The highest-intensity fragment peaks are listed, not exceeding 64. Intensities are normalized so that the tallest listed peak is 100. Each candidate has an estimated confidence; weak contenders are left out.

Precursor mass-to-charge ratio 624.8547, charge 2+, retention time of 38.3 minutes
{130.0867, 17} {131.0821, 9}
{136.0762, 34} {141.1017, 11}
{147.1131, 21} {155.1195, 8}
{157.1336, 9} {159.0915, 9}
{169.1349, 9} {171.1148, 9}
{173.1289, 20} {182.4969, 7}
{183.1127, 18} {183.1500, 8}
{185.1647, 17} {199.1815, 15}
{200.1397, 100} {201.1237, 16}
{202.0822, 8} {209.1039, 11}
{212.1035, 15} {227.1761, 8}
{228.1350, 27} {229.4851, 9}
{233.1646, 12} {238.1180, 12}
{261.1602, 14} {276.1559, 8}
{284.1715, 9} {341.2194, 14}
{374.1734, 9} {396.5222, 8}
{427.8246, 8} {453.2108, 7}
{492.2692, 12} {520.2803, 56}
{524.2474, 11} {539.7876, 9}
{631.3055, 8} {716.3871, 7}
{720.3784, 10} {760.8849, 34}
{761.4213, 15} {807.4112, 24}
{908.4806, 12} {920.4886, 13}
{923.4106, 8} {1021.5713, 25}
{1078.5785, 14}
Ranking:
  NILFIQPFEK - 99%
PTMs: none; Backbone bonds with an ion: 6 of 9; Observed mass: 1247.695 Da; Order not fixed by the main ion series: N1-I2, I5-Q6, P7-F8
Labelled peaks:
y1-NH3	130.0867
y1	147.1131
a2	200.1397
b2	228.1350
y2	276.1559
b3	341.2194
internal-PFE	374.1734
y4	520.2803
y5-NH3	631.3055
y6	761.4213
y8	1021.5713

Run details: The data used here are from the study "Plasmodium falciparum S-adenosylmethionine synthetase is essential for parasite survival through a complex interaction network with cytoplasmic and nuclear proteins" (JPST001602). The sample: organism: Plasmodium falciparum; strain: NF54; extract: streptavidin pull-down of biotinylated proteins; method: nanoLC-MS/MS Orbitrap Exploris 480 DDA positive mode. Digestion: trypsin. The peptide ions were fragmented by HCD.